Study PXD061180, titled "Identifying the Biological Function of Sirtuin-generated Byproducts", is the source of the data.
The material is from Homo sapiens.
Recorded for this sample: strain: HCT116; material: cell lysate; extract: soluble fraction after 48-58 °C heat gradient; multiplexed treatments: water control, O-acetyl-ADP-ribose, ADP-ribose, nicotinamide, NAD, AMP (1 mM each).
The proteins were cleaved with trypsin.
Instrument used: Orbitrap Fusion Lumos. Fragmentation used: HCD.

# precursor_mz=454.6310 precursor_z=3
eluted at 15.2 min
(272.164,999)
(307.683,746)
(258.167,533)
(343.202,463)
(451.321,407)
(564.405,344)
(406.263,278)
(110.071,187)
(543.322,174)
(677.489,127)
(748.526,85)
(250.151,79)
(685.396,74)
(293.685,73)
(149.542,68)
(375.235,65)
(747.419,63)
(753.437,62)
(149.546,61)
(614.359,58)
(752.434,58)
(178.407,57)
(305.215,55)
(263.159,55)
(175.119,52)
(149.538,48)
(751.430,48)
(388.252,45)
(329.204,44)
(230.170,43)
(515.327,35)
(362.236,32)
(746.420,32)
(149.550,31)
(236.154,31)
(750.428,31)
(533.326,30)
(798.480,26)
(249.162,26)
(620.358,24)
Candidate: (tmtpro)-THAALLK(tmtpro) (prob. 99%)
Calculated mass: 1360.8688 Da
Precursor mass error: +1.8 ppm
Intensity explained: 72%
Backbone bonds with an ion: 6 of 6
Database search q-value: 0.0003
Taxon: Homo sapiens
Precursor neutral mass: 1360.871 Da
Residues whose order the peaks leave open: none
Assigned peaks: 272.164 is b2++ | 307.683 is b3++ | 343.202 is b4++ | 451.321 is y1 | 564.405 is y2 | 406.263 is b1 | 110.071 is immonium H | 543.322 is b2 | 677.489 is y3 | 748.526 is y4 | 685.396 is b4 | 614.359 is b3 | 305.215 is whole tag | 263.159 is b2-H2O++ | 515.327 is a2 | 798.480 is b5